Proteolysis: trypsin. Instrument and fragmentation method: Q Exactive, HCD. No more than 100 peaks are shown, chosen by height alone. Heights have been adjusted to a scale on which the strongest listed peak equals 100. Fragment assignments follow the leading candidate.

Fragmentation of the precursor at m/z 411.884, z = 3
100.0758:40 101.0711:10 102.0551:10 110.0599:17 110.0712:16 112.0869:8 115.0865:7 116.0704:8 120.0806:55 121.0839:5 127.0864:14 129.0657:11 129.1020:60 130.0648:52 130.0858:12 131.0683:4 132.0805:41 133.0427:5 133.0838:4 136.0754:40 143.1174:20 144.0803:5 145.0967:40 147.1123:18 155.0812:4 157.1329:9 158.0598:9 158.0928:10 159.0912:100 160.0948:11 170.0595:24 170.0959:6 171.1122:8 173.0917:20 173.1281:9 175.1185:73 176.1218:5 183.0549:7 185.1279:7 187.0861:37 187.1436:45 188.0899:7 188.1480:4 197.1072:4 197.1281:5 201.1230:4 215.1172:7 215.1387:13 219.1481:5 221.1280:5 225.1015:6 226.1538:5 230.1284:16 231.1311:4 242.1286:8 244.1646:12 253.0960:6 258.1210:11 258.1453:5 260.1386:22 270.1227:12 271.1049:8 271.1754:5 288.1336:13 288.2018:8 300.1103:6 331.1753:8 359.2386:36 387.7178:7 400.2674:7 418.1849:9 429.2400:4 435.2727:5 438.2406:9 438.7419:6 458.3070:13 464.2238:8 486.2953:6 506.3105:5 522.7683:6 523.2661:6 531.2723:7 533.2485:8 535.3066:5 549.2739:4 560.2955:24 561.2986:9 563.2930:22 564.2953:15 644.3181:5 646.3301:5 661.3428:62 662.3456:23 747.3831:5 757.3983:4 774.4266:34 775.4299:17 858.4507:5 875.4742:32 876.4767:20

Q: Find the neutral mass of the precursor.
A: Result 1232.630 Da; calc: (m/z − 1.00728) × 3.

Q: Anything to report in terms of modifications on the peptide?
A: Yes, report carbamidomethylation on C7.

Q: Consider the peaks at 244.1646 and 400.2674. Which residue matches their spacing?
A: Delta = 156.1028; match: arginine (R) (residue mass 156.1011).

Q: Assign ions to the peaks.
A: 112.0869 -> immonium R-NH3, 129.1020 -> y1-H2O, 130.0858 -> y1-NH3, 133.0427 -> immonium C(cam), 145.0967 -> a2, 147.1123 -> y1, 155.0812 -> b2-H2O, 159.0912 -> immonium W, 160.0948 -> immonium W M+1, 173.0917 -> b2, 226.1538 -> y2-H2O, 244.1646 -> y2, 331.1753 -> y5 2+, 387.7178 -> y6 2+, 400.2674 -> y3, 418.1849 -> int TC(+57.02)R, 429.2400 -> y7-H2O 2+, 438.2406 -> y7 2+, 438.7419 -> y7 2+ M+1, 522.7683 -> y8-NH3 2+, 523.2661 -> y8-NH3 2+ M+1, 531.2723 -> int LTC(+57.02)R, 560.2955 -> y4, 561.2986 -> y4 M+1, 644.3181 -> y5-NH3, 661.3428 -> y5, 662.3456 -> y5 M+1, 757.3983 -> y6-NH3, 774.4266 -> y6, 775.4299 -> y6 M+1, 858.4507 -> y7-NH3, 875.4742 -> y7, 876.4767 -> y7 M+1

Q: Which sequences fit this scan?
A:
* ATWTLTC(+57.02)RPK (0.99)

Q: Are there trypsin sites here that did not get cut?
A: Zero missed sites.